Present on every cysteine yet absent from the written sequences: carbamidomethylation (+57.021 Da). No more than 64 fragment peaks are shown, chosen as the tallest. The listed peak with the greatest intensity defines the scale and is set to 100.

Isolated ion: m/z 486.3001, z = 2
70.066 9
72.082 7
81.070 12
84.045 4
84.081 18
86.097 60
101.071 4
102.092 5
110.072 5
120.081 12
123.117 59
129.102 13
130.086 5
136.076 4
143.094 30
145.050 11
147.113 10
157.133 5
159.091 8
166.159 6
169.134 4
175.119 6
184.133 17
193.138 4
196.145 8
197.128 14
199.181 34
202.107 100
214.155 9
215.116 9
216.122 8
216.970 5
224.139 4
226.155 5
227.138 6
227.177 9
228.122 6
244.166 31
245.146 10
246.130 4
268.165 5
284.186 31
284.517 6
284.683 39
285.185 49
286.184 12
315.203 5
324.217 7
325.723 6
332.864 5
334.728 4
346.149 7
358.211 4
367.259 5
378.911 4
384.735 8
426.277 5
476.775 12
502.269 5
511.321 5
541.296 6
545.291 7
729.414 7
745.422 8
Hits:
1) IIFSPVAPK (99%)
PTMs: none
Elemental formula: C48H78N10O11
Monoisotopic mass: 970.5852 Da
Share of listed intensity explained: 29%
Bonds covered: 5 of 8
Protein match: UDP-N-acetylglucosamine--peptide N-acetylglucosaminyltransferase 110 kDa subunit (Ogt, Q8CGY8)
Species: Mus musculus
Residues the ladder does not order: F3-S4, P5-V6
Labelled peaks: 70.07 immonium P, 72.08 immonium V, 84.08 immonium K-NH3, 86.10 immonium L/I, 120.08 immonium F, 129.10 y1-H2O, 130.09 y1-NH3, 147.11 y1, 199.18 a2, 226.16 y2-H2O, 227.14 y2-NH3, 227.18 b2, 244.17 y2, 268.17 int(PVA), 315.20 y3, 511.32 y5, 745.42 y7

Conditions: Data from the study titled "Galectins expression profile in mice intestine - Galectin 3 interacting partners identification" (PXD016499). The material is from Mus musculus. Sample details: strain: C57BL/6; material: jejunum enterocytes. The protease used was trypsin. MS/MS fragmentation: HCD.